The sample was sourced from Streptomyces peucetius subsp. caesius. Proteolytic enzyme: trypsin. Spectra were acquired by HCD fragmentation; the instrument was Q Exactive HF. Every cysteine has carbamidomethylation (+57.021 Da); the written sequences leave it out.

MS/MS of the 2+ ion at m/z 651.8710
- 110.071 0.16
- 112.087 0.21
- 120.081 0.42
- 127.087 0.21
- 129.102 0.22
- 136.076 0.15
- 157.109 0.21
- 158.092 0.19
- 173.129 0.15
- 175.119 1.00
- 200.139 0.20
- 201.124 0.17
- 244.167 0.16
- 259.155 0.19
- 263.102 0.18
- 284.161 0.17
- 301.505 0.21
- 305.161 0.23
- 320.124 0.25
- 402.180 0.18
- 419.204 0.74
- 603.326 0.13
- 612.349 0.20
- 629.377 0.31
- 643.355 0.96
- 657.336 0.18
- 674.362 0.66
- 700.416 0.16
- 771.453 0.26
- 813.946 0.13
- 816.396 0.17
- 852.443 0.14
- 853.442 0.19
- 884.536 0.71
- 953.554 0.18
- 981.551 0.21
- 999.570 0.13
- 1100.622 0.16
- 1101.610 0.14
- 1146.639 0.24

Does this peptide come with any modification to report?
None to report.

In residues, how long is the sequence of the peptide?
The peptide is 11 residues long.

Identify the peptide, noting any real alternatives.
#1 RFDLAAPPLFR (99%)

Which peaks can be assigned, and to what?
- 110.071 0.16 n/a
- 112.087 0.21 R-NH3 immonium
- 120.081 0.42 F immonium
- 127.087 0.21 n/a
- 129.102 0.22 n/a
- 136.076 0.15 n/a
- 157.109 0.21 y(1)-H2O+
- 158.092 0.19 y(1)-NH3+
- 173.129 0.15 n/a
- 175.119 1.00 y(1)+
- 200.139 0.20 n/a
- 201.124 0.17 n/a
- 244.167 0.16 n/a
- 259.155 0.19 n/a
- 263.102 0.18 FD internal
- 284.161 0.17 n/a
- 301.505 0.21 n/a
- 305.161 0.23 y(2)-NH3+
- 320.124 0.25 n/a
- 402.180 0.18 b(3)-NH3+
- 419.204 0.74 b(3)+
- 603.326 0.13 b(5)+
- 612.349 0.20 y(5)-NH3+
- 629.377 0.31 y(5)+
- 643.355 0.96 precursor-NH3++
- 657.336 0.18 b(6)-NH3+
- 674.362 0.66 b(6)+
- 700.416 0.16 y(6)+
- 771.453 0.26 y(7)+
- 813.946 0.13 n/a
- 816.396 0.17 n/a
- 852.443 0.14 n/a
- 853.442 0.19 n/a
- 884.536 0.71 y(8)+
- 953.554 0.18 a(9)+
- 981.551 0.21 b(9)+
- 999.570 0.13 y(9)+
- 1100.622 0.16 n/a
- 1101.610 0.14 n/a
- 1146.639 0.24 y(10)+

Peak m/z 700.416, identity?
Peak m/z 700.416 -> y(6)+: the last 6 residues (APPLFR), charge 1+.

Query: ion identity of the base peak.
You are looking at y(1)+ at m/z 175.119, which corresponds to the last residue (R), charge 1+.